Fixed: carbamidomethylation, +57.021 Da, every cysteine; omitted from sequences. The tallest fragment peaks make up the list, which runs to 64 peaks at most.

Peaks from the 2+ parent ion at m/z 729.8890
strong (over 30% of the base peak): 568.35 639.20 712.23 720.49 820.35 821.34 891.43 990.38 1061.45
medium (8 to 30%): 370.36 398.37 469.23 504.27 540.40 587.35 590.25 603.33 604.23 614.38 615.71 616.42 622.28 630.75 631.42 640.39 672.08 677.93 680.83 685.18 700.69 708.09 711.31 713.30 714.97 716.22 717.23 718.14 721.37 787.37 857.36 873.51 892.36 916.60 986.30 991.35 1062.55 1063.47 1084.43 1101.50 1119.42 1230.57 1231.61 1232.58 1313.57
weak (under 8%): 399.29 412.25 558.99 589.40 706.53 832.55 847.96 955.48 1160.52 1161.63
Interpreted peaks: 820.35 (y7), 891.43 (y8 +A), 990.38 (y9 +V), 1061.45 (y10 +A), 1160.52 (y11 +V), 1231.61 (y12 +A), 616.42 (y12^2), 469.23 (b5), 568.35 (b6 +V), 639.20 (b7 +A), 622.28 (b7-17), 540.40 (a6), 720.49 (precursor-18^2), 640.39 (b7 isotope), 821.34 (y7 isotope), 892.36 (y8 isotope), 991.35 (y9 isotope), 1062.55 (y10 isotope), 1232.58 (y12 isotope)
Match: VQAVAVAPGQFESR, 0.99
Mods: none; Error: +0.5 ppm; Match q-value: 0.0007; Protein: Metal-dependent protein hydrolase (KP509_08G045400, A0A8T2U6E4); Location: 316-329; Precursor neutral mass: 1457.763 Da; Order taken from the database: V1-Q2, P8-R14

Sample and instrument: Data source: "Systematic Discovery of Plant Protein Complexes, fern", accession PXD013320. The specimen is from Ceratopteris richardii. Sample conditions: run type: fraction series; material: frond extract; extract: native extract, size exclusion chromatography. Cleavage enzyme: trypsin. The spectra were recorded on Orbitrap Fusion. Low-resolution MS/MS; allow 0.5 m/z on fragment masses.